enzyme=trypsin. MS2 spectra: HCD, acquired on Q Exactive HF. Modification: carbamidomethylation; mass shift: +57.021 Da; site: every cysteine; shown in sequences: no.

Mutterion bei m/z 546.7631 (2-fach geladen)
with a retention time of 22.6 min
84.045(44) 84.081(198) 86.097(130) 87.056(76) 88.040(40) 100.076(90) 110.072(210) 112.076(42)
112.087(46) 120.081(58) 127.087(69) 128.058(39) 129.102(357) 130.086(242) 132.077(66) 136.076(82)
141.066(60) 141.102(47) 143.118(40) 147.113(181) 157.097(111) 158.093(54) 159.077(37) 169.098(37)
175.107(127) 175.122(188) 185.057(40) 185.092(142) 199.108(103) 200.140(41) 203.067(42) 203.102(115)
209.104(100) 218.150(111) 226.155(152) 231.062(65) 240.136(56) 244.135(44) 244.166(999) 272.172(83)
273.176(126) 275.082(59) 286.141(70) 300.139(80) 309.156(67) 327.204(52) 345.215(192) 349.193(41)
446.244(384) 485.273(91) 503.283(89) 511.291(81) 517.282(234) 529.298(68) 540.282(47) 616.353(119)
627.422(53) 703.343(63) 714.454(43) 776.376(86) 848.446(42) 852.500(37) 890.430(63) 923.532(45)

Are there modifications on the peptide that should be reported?
Modifications to report: none.

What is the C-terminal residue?
K (lysine).

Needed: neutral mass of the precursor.
1091.512 Da [(m/z − 1.00728) × 2].

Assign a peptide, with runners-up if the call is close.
{"TTNCVAPMAK": "very high, 99%"}

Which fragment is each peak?
446.244 → y4
129.102 → y1-18
130.086 → y1-17
517.282 → y5
84.081 → immonium K-17
147.113 → y1
185.092 → b2-18
175.107 → a2
616.353 → y6
203.102 → b2
218.150 → y2
776.376 → y7
300.139 → int. APM
87.056 → immonium N
890.430 → y8
349.193 → y3
200.140 → y2-18

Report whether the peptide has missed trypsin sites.
No.

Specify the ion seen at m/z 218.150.
The annotation at m/z 218.150 is y2, which stands for the last 2 residues (AK), charge 1+.